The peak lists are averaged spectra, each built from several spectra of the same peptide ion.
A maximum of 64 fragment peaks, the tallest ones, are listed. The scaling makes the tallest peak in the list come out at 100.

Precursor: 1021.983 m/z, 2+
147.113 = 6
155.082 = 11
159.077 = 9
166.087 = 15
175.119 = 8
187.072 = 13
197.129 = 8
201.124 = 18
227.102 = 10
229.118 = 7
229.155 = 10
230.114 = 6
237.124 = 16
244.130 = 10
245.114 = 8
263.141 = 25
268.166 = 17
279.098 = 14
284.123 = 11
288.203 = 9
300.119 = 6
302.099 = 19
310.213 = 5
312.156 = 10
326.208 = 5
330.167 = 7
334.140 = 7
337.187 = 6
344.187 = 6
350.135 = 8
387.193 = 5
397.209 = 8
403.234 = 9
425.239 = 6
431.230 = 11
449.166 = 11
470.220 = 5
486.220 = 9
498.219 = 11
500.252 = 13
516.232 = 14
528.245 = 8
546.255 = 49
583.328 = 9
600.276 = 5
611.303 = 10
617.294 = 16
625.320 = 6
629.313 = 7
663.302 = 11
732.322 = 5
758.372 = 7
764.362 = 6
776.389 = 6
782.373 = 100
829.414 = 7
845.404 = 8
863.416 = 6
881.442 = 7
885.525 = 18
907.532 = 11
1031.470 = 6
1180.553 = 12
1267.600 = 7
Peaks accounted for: 166.09: y(1) +F; 237.12: y(2) +A; 782.37: y(7); 881.44: y(8) +V; 1180.55: y(11) +PSD; 187.07: b(2) +GE; 302.10: b(3) +D; 516.23: b(5) +IT; 629.31: b(6) +L; 776.39: b(7) +F; 863.42: b(8) +S; 334.14: y(3)-H2O; 764.36: y(7)-H2O; 498.22: b(5)-H2O; 611.30: b(6)-H2O; 758.37: b(7)-H2O; 845.40: b(8)-H2O; 159.08: a(2); 268.17: int PGL; 300.12: int PSD; 312.16: int DVP; 330.17: int DIT; 350.14: int YDA; 431.23: int PGLY; 546.26: int PGLYD; 617.29: int PGLYDA
Best match: GEDITLFSPSDVPGLYDAF
Estimated probability: 0.99
Next best: none found
Formula: C94H135N19O32
Calculated monoisotopic mass: 2041.9521 Da
Intensity explained: 54%
From protein: Ribonucleoside-diphosphate reductase 1 subunit alpha (nrdA, P00452)
Position in protein: 350-368

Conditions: This sample is of Escherichia coli origin. Fragmentation technique: HCD.